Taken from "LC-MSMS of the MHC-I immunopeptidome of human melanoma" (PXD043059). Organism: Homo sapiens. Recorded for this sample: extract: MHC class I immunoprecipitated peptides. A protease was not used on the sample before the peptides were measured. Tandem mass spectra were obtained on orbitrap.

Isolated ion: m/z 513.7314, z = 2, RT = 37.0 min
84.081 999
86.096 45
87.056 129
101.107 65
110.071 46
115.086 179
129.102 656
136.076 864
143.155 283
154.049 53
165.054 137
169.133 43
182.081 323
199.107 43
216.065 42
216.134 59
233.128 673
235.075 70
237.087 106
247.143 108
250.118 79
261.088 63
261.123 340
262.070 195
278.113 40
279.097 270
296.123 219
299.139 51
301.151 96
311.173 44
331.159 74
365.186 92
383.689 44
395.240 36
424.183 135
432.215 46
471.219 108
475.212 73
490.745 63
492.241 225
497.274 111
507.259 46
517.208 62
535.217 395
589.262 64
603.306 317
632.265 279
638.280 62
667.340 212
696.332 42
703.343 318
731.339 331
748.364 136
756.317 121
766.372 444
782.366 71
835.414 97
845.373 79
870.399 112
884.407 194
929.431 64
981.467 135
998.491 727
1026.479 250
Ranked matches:
* SM(+15.99)KGDPVNY (0.99)
Molecular formula: C43H67N11O16S | Calculated mass: 1025.4488 Da | Precursor mass error: -0.5 ppm | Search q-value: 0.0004 | Protein match: Fibronectin type III domain-containing protein 3B (FNDC3B, Q53EP0) | Residues: 1079-1087 | Taxon: Homo sapiens | Neutral mass: 1025.448 Da | Order taken from the database: S1-M2, K3-D5
Explained peaks: imm. K-17 at 84.081; imm. N at 87.056; imm. K at 101.107; imm. Y at 136.076; y1 at 182.081; b2 at 235.075; y2-18 at 278.113; y2-17 at 279.097; y2 at 296.123; KGD internal at 301.151; PVN internal at 311.173; b5-64 at 471.219; y4-17 at 475.212; y4 at 492.241; b5-18 at 517.208; b5 at 535.217; y5-18 at 589.262; b6 at 632.265; b7-64 at 667.340; a7 at 703.343; b7 at 731.339; b8 at 845.373